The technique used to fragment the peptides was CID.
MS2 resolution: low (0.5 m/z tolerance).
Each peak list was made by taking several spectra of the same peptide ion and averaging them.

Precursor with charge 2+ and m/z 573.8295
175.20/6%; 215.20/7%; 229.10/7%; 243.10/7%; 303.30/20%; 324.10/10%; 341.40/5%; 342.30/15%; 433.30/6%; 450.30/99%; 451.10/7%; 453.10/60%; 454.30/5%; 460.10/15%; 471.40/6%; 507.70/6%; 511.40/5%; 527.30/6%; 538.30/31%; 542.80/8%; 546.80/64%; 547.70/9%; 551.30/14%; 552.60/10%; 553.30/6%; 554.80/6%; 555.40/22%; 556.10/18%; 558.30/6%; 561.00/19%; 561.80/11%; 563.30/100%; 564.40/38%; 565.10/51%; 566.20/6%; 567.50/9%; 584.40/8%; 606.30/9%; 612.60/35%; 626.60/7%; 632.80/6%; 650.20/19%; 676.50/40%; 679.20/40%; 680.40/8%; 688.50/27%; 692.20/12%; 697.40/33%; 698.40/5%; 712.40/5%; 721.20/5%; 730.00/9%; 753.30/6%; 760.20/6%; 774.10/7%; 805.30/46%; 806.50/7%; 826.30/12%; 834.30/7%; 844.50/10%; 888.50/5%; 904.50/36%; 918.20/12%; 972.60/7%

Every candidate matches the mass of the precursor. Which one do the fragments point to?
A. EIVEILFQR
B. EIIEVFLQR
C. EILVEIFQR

(A)

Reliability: firm
Marked peaks: 175.20 is y1, 303.30 is y2, 450.30 is y3, 563.30 is y4, 676.50 is y5, 805.30 is y6, 904.50 is y7, 453.10 is y7²⁺, 243.10 is b2, 342.30 is b3, 471.40 is b4, 584.40 is b5, 697.40 is b6, 844.50 is b7, 972.60 is b8, 433.30 is y3-NH3, 324.10 is b3-H2O, 215.20 is a2, 565.10 is p-H2O²⁺, 451.10 is y3 13C, 564.40 is y4 13C, 698.40 is b6 13C